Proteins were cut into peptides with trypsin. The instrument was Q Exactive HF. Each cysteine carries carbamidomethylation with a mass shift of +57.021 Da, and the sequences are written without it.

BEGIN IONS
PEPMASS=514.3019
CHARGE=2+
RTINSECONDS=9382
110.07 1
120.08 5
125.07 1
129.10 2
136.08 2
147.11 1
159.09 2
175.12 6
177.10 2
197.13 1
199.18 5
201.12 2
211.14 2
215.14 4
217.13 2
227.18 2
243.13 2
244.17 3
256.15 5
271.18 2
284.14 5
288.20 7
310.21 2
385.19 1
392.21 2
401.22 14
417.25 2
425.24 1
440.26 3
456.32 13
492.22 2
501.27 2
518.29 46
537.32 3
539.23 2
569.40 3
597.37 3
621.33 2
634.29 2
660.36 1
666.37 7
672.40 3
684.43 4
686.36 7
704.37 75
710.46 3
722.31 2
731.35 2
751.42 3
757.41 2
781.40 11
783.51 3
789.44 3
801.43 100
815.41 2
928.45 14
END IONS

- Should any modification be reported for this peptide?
  None.

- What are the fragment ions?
  175.12 (y1), 288.20 (y2), 417.25 (y3), 518.29 (y4), 704.37 (y5), 801.43 (y6), 401.22 (y6 2+), 227.18 (b2), 271.18 (y2-NH3), 501.27 (y4-NH3), 686.36 (y5-H2O), 392.21 (y6-H2O 2+), 199.18 (a2), 211.14 (internal LP), 215.14 (internal EL-CO), 243.13 (internal EL), 256.15 (internal PW-CO), 284.14 (internal PW), 385.19 (internal PWT), 159.09 (imm(W))

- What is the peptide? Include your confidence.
  LLPWTELR
Conf.: secure, 99%

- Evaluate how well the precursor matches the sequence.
  The error is +2.9 ppm, given a calculated m/z of 514.3004.

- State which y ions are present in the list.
  y1, y2, y3, y4, y5 and y6.

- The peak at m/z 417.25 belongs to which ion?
  At m/z 417.25: y3, corresponding to the last 3 residues (ELR), charge 1+.

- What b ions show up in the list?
  b2.